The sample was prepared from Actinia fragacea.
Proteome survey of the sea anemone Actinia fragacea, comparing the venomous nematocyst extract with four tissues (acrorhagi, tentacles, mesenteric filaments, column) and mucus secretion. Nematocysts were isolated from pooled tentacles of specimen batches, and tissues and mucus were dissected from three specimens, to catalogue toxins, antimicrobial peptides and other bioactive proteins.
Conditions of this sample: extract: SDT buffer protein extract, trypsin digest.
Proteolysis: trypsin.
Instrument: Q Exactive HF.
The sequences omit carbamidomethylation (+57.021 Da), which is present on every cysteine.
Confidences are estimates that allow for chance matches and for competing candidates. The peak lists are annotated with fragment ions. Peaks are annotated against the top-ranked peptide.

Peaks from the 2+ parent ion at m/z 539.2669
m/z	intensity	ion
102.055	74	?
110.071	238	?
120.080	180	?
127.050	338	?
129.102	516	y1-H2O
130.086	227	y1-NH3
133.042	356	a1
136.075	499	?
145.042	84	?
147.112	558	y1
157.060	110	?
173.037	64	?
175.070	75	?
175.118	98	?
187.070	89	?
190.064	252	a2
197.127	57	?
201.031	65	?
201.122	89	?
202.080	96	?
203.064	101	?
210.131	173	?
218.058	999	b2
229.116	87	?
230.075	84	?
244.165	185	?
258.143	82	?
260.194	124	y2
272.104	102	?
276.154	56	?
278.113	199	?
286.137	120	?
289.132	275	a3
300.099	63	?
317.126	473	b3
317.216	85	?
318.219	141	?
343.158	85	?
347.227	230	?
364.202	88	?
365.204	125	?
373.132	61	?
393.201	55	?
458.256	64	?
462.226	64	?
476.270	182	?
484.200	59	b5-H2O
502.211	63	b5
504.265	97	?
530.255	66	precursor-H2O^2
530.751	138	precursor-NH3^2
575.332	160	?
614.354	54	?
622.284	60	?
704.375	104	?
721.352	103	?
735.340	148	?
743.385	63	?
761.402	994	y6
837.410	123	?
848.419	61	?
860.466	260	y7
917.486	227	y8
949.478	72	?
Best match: CGVNARCIK - 0.99
Modified residues: only the fixed ones | Chemical formula: C42H76N16O13S2 | Theoretical neutral mass: 1076.5219 Da | Source protein: Fibropellin-1-like (LOC116299772, A0A6P8IEL2) | Location: 877-885 | Order not shown by the fragments: N4-A5, R6-C7